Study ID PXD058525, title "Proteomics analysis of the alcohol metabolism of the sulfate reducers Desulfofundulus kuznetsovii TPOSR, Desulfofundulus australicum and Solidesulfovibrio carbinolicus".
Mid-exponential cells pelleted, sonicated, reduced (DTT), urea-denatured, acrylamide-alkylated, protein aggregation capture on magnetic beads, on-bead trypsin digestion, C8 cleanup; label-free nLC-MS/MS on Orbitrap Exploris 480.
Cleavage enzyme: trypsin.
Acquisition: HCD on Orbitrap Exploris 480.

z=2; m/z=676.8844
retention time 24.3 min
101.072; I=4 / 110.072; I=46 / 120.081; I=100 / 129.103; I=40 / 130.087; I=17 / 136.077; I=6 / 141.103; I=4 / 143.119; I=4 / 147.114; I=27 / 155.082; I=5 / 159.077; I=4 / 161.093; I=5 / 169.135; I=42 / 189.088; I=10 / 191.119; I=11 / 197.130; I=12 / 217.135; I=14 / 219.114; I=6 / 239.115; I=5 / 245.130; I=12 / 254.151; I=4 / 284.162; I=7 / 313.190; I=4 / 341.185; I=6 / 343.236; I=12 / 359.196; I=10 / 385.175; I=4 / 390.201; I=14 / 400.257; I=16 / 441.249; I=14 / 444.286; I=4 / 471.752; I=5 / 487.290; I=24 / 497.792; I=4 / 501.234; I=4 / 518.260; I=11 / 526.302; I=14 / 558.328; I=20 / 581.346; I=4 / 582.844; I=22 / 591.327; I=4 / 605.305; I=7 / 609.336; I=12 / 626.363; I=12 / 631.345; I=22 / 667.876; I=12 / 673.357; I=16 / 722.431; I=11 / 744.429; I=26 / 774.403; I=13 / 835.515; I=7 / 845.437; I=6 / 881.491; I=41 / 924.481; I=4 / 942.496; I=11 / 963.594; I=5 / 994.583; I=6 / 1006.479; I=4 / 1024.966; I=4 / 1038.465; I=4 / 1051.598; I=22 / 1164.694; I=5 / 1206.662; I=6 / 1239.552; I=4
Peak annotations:
y1 +K	147.114
y4 +GGE	390.201
y5 +Q	518.260
y6 +I	631.345
y7 +L	744.429
y8 +H	881.491
y8^2+	441.249
y9 +L	994.583
y9^2+	497.792
y10 +G	1051.598
y10^2+	526.302
y11 +L	1164.694
y11^2+	582.844
y12^2+ +S	626.363
b2 +TS	189.088
b4 +LG	359.196
b6 +LH	609.336
b7 +L	722.431
b8 +I	835.515
b12	1206.662
y1-H2O	129.103
y1-NH3	130.087
y5-NH3	501.234
b3-H2O	284.162
b4-H2O	341.185
b6-H2O	591.327
a2	161.093
a6	581.346
p-H2O^2+	667.876
immonium Q	101.072
immonium H	110.072
Peptide: TSLGLHLIQGGEK (0.99)
PTMs: none
Monoisotopic mass: 1351.7460 Da
Matched intensity: 53%
Backbone bonds with an ion: 10 of 12
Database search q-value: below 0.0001
Source protein: Periplasmic chaperone PpiD (C3Y92_03140, A0A4P6HMG5)
Protein positions: 357-369
Stretches of unproven order: G10-E12